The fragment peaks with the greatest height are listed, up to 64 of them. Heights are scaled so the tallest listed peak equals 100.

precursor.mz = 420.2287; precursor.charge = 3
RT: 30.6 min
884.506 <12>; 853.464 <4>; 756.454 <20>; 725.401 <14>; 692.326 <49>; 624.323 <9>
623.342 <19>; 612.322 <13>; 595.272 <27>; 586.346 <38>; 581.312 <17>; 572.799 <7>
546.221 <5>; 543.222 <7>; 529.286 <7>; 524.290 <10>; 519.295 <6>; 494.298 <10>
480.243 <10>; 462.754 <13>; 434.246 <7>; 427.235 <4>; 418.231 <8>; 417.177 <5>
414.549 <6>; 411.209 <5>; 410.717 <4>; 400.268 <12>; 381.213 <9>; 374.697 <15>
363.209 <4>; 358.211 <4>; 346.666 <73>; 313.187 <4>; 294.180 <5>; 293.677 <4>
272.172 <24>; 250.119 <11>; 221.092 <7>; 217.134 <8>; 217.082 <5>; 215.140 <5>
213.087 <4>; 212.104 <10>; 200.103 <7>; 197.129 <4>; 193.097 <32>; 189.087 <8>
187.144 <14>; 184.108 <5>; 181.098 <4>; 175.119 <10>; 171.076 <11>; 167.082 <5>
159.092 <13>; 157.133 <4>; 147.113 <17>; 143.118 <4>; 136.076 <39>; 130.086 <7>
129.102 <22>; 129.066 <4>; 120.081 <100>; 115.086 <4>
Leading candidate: PNYQGIWKPR [very strong, 99%]
PTMs: none
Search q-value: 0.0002
Protein match: Calnexin (Canx, P35564)
Location: 392-401
Protein's organism: Mus musculus
Neutral mass: 1257.664 Da
Stretches of unproven order: G5-I6
Peak annotations: {"136.076": "immonium Y", "159.092": "immonium W", "175.119": "y1", "184.108": "a2", "212.104": "b2", "272.172": "y2", "293.677": "y4++", "400.268": "y3", "414.549": "precursor-NH3+++", "434.246": "y7-NH3++", "524.290": "y8++", "543.222": "b5-NH3", "572.799": "y9-NH3++", "581.312": "y9++", "586.346": "y4", "756.454": "y6", "884.506": "y7"}

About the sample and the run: This sample is of Mus musculus origin. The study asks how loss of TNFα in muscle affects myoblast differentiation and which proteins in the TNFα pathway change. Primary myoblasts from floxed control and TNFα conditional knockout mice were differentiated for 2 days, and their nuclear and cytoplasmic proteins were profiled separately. Recorded for this sample: material: primary myoblasts; genotype: floxed control (Tnf flox); time: 2 days differentiation; extract: cytoplasmic protein fraction. Digest: trypsin. Setup: Orbitrap Exploris 480, HCD.